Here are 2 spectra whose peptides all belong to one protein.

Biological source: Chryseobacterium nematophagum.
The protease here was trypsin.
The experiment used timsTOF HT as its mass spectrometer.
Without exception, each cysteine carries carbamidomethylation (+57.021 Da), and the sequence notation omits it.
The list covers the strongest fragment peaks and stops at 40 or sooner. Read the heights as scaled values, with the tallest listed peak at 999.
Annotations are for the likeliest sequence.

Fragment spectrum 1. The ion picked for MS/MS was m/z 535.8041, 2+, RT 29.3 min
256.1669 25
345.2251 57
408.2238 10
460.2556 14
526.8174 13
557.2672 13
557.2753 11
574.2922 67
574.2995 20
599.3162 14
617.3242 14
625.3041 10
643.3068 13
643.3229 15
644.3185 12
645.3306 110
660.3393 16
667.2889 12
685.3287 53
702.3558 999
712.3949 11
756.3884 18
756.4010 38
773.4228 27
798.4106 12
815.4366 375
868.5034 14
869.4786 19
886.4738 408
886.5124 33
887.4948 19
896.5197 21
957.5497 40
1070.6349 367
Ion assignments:
| m/z | ion |
|---|---|
| 256.1669 | b3 |
| 345.2251 | y3 |
| 408.2238 | y8(2+) |
| 460.2556 | y4 |
| 557.2672 | y5-NH3 |
| 574.2922 | y5 |
| 645.3306 | y6 |
| 685.3287 | y7-NH3 |
| 702.3558 | y7 |
| 798.4106 | y8-NH3 |
| 815.4366 | y8 |
| 886.4738 | y9 |
Matches:
#1 ALAIGANDAVR, firm, 99%

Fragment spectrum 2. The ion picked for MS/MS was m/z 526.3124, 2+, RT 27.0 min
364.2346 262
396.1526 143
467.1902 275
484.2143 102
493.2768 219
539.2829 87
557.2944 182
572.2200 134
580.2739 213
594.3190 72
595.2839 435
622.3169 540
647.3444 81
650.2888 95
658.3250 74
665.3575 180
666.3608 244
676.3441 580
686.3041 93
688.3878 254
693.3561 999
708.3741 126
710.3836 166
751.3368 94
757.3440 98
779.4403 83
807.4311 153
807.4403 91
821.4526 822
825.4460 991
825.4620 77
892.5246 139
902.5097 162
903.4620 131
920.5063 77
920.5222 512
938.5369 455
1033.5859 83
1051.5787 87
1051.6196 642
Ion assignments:
| m/z | ion |
|---|---|
| 364.2346 | b3 |
| 396.1526 | int(HEE) |
| 467.1902 | int(HEEA) |
| 493.2768 | b4 |
| 622.3169 | b5 |
| 665.3575 | a6 |
| 688.3878 | y6 |
| 693.3561 | b6 |
| 807.4403 | y7-H2O |
| 821.4526 | b7 |
| 825.4460 | y7 |
| 892.5246 | a8 |
| 902.5097 | b8-H2O |
| 920.5222 | b8 |
| 938.5369 | y8 |
| 1051.6196 | prec |
Matches:
#1 LLHEEAKVI, firm, 99%

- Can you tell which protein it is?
  Electron transfer flavoprotein subunit beta (D1631_11605, A0A3M7TG19).

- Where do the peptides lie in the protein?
  ALAIGANDAVR (74-84), LLHEEAKVI (240-248).

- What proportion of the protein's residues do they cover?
  8% (20 of 248 residues).